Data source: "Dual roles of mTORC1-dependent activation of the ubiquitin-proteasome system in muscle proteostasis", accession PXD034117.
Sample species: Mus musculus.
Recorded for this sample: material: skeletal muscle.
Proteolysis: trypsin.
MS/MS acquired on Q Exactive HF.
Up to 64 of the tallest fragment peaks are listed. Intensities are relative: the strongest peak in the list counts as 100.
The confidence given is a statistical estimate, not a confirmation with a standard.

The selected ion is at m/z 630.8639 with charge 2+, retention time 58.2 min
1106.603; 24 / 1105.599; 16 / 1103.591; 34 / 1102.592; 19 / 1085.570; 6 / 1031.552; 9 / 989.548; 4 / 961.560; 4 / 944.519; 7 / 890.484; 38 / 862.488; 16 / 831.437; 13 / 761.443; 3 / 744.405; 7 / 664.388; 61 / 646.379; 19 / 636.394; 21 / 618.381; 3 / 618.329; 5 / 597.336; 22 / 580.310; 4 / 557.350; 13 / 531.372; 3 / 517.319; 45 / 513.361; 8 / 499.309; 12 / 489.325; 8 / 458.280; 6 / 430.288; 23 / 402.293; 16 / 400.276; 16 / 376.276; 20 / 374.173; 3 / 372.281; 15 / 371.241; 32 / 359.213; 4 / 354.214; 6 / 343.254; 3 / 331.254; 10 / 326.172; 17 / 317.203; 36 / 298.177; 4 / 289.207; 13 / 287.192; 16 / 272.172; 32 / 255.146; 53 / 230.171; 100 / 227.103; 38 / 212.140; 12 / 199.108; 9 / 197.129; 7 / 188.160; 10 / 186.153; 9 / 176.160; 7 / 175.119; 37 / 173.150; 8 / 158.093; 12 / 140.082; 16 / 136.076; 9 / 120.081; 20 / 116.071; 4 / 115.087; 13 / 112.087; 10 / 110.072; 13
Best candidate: (tmt)-SISFPEVPR
Certainty: 99%
Lower-ranked matches: none
Modifications: a TMT 6/10/11-plex tag on the N-terminus; Formula: C55[13C]4H94N13[15N]O16; Calculated mass: 1259.7077 Da; Precursor error: +4.4 ppm; Explained intensity: 69%; Backbone bonds with an ion: 8 of 8; Protein's organism: Mus musculus; Measured neutral mass: 1259.713 Da; Order not shown by the fragments: none
Peak identities:
230.171: cleaved tag
664.388: b4
255.146: y2-NH3
517.319: b3
227.103: internal-PE
890.484: b6
175.119: y1
317.203: b1
272.172: y2
371.241: y3
430.288: b2
597.336: y5
636.394: a4
120.081: imm(F)
646.379: b4-H2O
326.172: internal-PEV
402.293: a2
862.488: a6
289.207: a1
831.437: y7
158.093: y1-NH3
499.309: b3-H2O
112.087: imm(R-NH3)
199.108: internal-PE-CO
489.325: a3
944.519: y8
744.405: y6
197.129: internal-VP
354.214: y3-NH3
989.548: b7
961.560: a7
580.310: y5-NH3
761.443: b5
374.173: internal-FPE